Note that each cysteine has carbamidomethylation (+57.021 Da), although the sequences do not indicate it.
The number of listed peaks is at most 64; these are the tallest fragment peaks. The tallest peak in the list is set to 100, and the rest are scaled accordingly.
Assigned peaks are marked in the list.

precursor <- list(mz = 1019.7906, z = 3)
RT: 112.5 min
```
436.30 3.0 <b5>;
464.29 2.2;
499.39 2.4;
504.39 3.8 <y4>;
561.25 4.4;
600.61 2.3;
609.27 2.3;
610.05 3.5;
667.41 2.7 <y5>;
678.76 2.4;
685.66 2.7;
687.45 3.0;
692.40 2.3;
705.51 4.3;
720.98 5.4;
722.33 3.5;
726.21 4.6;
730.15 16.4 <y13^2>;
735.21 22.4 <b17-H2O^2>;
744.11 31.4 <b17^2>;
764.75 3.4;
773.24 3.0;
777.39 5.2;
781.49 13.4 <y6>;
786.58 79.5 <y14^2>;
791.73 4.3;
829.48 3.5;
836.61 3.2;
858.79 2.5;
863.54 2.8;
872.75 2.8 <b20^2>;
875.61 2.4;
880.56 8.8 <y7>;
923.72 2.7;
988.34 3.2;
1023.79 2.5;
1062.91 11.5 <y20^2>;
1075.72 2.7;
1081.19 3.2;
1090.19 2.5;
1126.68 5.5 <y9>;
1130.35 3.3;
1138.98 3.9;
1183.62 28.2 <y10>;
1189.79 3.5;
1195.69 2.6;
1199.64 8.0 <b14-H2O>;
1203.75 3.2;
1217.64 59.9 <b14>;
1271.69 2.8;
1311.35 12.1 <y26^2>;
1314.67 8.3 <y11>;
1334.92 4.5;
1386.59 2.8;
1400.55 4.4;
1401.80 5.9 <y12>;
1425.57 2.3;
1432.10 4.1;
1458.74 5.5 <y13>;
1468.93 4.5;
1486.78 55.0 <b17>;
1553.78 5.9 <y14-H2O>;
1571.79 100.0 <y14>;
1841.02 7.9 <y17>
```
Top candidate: GHP[Oxidation]GAP[Oxidation]GPSGSP[Oxidation]GLP[Oxidation]GVP[Oxidation]GSMGDMVNYDEIK
Probability correct: 0.70

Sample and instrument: Sample organism: Homo sapiens. Sample conditions: material: ovary; clinical group: healthy; extract: ECM-enriched fraction. Protease for the digest: trypsin. The data come from Q Exactive. The fragment scans are low resolution (about ±0.5 m/z).